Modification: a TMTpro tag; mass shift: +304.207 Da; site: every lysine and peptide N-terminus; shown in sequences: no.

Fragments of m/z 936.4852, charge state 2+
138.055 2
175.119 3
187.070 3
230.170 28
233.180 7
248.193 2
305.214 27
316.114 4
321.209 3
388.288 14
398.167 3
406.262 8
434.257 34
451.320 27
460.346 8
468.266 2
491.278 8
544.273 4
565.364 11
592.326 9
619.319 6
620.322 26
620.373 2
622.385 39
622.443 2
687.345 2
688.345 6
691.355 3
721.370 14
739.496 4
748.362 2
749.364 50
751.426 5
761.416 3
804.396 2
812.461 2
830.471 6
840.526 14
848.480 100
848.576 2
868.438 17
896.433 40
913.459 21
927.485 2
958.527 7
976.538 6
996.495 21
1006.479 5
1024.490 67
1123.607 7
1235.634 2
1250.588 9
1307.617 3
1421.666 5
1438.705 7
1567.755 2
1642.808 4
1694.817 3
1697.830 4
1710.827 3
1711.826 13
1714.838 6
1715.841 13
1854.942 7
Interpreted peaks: 451.320 y1 +K | 565.364 y2 +N | 622.385 y3 +G | 751.426 y4 +E | 848.480 y5 +P | 976.538 y6 +Q | 1123.607 y7 +F | 691.355 y9^2+ +EE | 1438.705 y10 +G | 434.257 b1 +E | 491.278 b2 +G | 620.322 b3 +E | 749.364 b4 +E | 896.433 b5 +F | 1024.490 b6 +Q | 1250.588 b8 +PE | 1307.617 b9 +G | 830.471 y5-H2O | 958.527 y6-H2O | 1235.634 y8-NH3 | 1006.479 b6-H2O | 406.262 a1 | 592.326 a3 | 721.370 a4 | 868.438 a5 | 996.495 a6 | 927.485 prec-H2O^2+ | 187.070 internal-GE | 316.114 internal-GEE | 398.167 internal-PEGN | 305.214 tag ion
Interpretation: EGEEFQPEGNK (firm, 99%)
Modifications: only the fixed ones; Elemental formula: C69[13C]14H128N16[15N]4O28; Monoisotopic mass: 1870.9558 Da; Precursor error: +0.0 ppm; Share of listed intensity explained: 73%; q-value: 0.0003; Source protein: BMP-binding endothelial regulator protein (Bmper, Q8CJ69); Residues: 175-185; Organism: Mus musculus; Precursor neutral mass: 1870.956 Da

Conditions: Sample species: Mus musculus. Conditions of this sample: strain: C57BL/6J; genotype: wild type; mixed in run: ages 6, 15, 24 and 30 months. Enzyme: trypsin. MS/MS acquired on Orbitrap Fusion Lumos.